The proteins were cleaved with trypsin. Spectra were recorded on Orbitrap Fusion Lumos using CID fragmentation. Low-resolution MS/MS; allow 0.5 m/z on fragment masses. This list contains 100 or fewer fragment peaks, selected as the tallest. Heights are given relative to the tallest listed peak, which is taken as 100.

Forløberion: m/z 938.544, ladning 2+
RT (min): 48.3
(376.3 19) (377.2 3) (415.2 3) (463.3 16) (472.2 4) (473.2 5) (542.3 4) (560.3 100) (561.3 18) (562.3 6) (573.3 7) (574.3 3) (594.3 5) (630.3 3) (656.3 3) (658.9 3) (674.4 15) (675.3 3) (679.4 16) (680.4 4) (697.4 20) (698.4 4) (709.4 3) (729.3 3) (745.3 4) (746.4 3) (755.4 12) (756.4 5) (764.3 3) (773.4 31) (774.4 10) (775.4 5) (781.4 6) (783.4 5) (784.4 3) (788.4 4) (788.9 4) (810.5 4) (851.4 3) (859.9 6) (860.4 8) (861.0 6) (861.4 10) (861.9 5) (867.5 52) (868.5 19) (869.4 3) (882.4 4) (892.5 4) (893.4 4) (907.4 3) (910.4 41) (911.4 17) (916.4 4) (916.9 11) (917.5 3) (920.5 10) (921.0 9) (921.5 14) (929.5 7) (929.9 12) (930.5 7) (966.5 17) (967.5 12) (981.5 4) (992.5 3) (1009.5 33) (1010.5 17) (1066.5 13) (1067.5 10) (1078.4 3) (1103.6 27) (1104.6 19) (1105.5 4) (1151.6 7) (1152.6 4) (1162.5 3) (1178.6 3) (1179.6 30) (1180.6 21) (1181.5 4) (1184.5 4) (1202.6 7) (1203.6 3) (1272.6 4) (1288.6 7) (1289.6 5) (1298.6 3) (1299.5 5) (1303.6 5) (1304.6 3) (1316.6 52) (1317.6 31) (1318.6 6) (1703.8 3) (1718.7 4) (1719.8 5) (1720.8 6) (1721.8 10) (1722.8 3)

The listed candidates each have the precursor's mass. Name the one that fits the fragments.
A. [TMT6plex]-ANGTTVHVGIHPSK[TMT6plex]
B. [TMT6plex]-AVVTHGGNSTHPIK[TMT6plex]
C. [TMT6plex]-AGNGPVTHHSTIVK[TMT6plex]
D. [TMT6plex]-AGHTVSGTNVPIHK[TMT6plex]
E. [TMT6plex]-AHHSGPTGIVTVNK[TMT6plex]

Candidate A.

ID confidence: very strong
Assignments:
m/z 376.3: y1
m/z 463.3: y2
m/z 560.3: y3
m/z 697.4: y4
m/z 810.5: y5
m/z 867.5: y6
m/z 966.5: y7
m/z 1103.6: y8
m/z 1202.6: y9
m/z 1303.6: y10
m/z 788.4: y13(2+)
m/z 415.2: b2
m/z 472.2: b3
m/z 573.3: b4
m/z 674.4: b5
m/z 773.4: b6
m/z 910.4: b7
m/z 1009.5: b8
m/z 1066.5: b9
m/z 1179.6: b10
m/z 1316.6: b11
m/z 542.3: y3-H2O
m/z 679.4: y4-H2O
m/z 656.3: b5-H2O
m/z 755.4: b6-H2O
m/z 892.5: b7-H2O
m/z 992.5: b8-NH3
m/z 1298.6: b11-H2O
m/z 745.3: a6
m/z 882.4: a7
m/z 981.5: a8
m/z 1151.6: a10
m/z 929.5: parent-H2O(2+)
m/z 377.2: y1 13C
m/z 561.3: y3 13C
m/z 574.3: b4 13C
m/z 675.3: b5 13C
m/z 698.4: y4 13C
m/z 774.4: b6 13C
m/z 868.5: y6 13C
m/z 911.4: b7 13C
m/z 967.5: y7 13C
m/z 1010.5: b8 13C
m/z 1067.5: b9 13C
m/z 1104.6: y8 13C
m/z 1180.6: b10 13C
m/z 1203.6: y9 13C
m/z 1304.6: y10 13C
m/z 1317.6: b11 13C